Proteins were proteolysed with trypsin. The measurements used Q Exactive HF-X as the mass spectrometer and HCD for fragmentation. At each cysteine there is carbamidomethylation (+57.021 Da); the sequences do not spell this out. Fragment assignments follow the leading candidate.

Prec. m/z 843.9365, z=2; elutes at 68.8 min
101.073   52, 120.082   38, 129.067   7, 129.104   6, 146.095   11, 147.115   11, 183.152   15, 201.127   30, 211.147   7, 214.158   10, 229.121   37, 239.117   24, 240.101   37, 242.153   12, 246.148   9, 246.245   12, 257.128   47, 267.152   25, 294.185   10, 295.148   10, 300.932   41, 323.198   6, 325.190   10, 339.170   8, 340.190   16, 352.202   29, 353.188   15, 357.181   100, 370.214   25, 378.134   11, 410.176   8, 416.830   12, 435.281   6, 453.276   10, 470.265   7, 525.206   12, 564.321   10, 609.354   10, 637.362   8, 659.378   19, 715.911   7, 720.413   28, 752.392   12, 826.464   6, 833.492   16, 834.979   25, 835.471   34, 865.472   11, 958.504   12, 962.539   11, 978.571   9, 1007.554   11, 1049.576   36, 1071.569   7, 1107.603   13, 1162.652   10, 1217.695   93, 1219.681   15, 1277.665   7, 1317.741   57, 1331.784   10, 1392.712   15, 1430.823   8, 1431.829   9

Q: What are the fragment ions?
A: y3+ +LFR 435.28; y4+ +E 564.32; y6+ +GV 720.41; y7+ +I 833.49; y8+ +E 962.54; y9+ +S 1049.58; y10+ +L 1162.65; y12+ +DD 1392.71; b2+ +FF 295.15; b3+ +D 410.18; b4+ +D 525.21; a2+ 267.15; imm. F 120.08

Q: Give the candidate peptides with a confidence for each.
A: FFDDLSEIGVELFR
Confidence: almost certain

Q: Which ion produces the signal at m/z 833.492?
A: The identity of the m/z 833.492 peak is y7+: the last 7 residues (IGVELFR), charge 1+.